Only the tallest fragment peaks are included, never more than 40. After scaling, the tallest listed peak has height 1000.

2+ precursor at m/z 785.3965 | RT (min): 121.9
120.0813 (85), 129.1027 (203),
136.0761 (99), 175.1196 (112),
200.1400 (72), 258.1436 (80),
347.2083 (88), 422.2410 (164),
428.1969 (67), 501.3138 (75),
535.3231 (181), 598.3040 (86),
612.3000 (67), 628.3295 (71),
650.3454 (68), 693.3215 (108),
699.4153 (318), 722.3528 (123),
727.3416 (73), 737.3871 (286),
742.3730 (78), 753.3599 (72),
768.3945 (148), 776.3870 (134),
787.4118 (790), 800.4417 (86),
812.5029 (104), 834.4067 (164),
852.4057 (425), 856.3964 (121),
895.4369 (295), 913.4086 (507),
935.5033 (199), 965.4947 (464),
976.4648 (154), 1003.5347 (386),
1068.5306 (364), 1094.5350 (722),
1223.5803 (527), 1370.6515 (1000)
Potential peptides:
- AKFEELN(+0.98)SDLFQK (prob. 99%)
Elemental formula: C71H108N16O24 | Mass error: +4.0 ppm | Cleavages seen: 9 of 12 | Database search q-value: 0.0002 | Organism: Toxoplasma gondii | Residues the ladder does not order: A1-K2, F11-K13
Assignments:
y3 422.2410
y4 535.3231
y5 650.3454
y6 737.3871
y7 852.4057
y8 965.4947
y9 1094.5350
y10 1223.5803
y10++ 612.3000
y11 1370.6515
b2 200.1400
b3 347.2083
y1-H2O 129.1027
y2-NH3 258.1436
y7-H2O 834.4067
precursor-H2O++ 776.3870
imm. F 120.0813

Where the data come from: Species in the dataset: Homo sapiens and Toxoplasma gondii RH. Conditions of this sample: strain: RH AP2XII-1 mAID / AP2XI-2 mAID; material: infected human foreskin fibroblast cells; genotype: AP2XII-1 and AP2XI-2 conditional double knockdown (auxin-inducible degron); treatment: indole-3-acetic acid (AP2 depletion); time: 48 h; medium: DMEM with 10% fetal bovine serum. The digestion used trypsin. The instrument used was Q Exactive HF.